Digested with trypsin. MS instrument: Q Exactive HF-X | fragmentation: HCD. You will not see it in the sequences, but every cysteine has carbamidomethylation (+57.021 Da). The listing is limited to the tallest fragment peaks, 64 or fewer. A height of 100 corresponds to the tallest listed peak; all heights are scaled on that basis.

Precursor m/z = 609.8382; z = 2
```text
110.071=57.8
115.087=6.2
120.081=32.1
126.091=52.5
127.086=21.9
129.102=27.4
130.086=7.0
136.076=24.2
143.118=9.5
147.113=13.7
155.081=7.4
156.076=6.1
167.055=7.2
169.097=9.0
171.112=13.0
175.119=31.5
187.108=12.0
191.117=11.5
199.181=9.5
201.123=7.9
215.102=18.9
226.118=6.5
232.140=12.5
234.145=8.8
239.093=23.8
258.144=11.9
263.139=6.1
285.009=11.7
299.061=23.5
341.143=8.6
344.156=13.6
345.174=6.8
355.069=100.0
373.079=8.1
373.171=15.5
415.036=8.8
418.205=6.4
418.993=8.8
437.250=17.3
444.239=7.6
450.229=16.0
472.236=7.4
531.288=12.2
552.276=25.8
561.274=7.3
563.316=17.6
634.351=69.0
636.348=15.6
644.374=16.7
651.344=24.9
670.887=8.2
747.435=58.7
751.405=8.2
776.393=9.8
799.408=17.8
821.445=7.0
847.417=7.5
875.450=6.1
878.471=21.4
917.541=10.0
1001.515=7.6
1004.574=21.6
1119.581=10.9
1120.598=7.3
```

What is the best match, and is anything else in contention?
#1 VDSGLIALTSSR - firm

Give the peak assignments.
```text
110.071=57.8 unknown
115.087=6.2 unknown
120.081=32.1 unknown
126.091=52.5 unknown
127.086=21.9 unknown
129.102=27.4 unknown
130.086=7.0 unknown
136.076=24.2 unknown
143.118=9.5 unknown
147.113=13.7 unknown
155.081=7.4 unknown
156.076=6.1 unknown
167.055=7.2 unknown
169.097=9.0 unknown
171.112=13.0 unknown
175.119=31.5 y1+
187.108=12.0 a2+
191.117=11.5 unknown
199.181=9.5 unknown
201.123=7.9 unknown
215.102=18.9 b2+
226.118=6.5 unknown
232.140=12.5 unknown
234.145=8.8 unknown
239.093=23.8 unknown
258.144=11.9 int(SGL)
263.139=6.1 unknown
285.009=11.7 unknown
299.061=23.5 unknown
341.143=8.6 b4-H2O+
344.156=13.6 unknown
345.174=6.8 unknown
355.069=100.0 unknown
373.079=8.1 unknown
373.171=15.5 int(DSGL)
415.036=8.8 unknown
418.205=6.4 unknown
418.993=8.8 unknown
437.250=17.3 unknown
444.239=7.6 unknown
450.229=16.0 y4+
472.236=7.4 b5+
531.288=12.2 unknown
552.276=25.8 unknown
561.274=7.3 unknown
563.316=17.6 y5+
634.351=69.0 y6+
636.348=15.6 unknown
644.374=16.7 unknown
651.344=24.9 unknown
670.887=8.2 unknown
747.435=58.7 y7+
751.405=8.2 unknown
776.393=9.8 unknown
799.408=17.8 unknown
821.445=7.0 unknown
847.417=7.5 unknown
875.450=6.1 unknown
878.471=21.4 unknown
917.541=10.0 y9+
1001.515=7.6 unknown
1004.574=21.6 y10+
1119.581=10.9 unknown
1120.598=7.3 unknown
```